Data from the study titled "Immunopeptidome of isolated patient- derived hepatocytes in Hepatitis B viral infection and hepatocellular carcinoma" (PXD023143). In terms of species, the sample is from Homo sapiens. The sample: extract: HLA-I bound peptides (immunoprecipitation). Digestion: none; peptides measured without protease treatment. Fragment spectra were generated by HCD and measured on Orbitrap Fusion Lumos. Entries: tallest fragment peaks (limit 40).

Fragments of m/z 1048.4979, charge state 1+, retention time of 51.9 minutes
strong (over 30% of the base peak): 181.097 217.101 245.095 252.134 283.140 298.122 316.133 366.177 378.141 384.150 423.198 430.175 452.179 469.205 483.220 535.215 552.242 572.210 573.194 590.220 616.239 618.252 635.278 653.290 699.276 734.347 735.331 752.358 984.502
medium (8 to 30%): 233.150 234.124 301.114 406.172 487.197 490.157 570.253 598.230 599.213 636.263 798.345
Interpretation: M(+15.99)PANGETVTL
Probability: 0.99
Runners-up: none
Molecular formula: C43H73N11O17S; Calculated mass: 1047.4907 Da; Intensity explained: 63%; Protein: Integrator complex subunit 11 (INTS11, Q5TA45); Position in protein: 437-446; Protein's organism: Homo sapiens
Labelled peaks: 233.150 y2 +TL | 245.095 b2 +M(+15.99)P | 316.133 b3 +A | 430.175 b4 +N | 487.197 b5 +G | 616.239 b6 +E | 181.097 b2-CH4SO | 252.134 b3-CH4SO | 366.177 b4-CH4SO | 423.198 b5-CH4SO | 552.242 b6-CH4SO | 598.230 b6-H2O | 599.213 b6-NH3 | 653.290 b7-CH4SO | 699.276 b7-H2O | 752.358 b8-CH4SO | 798.345 b8-H2O | 217.101 a2 | 984.502 precursor-CH4SO | 283.140 internal PAN | 301.114 internal NGE | 469.205 internal PANGE | 570.253 internal PANGET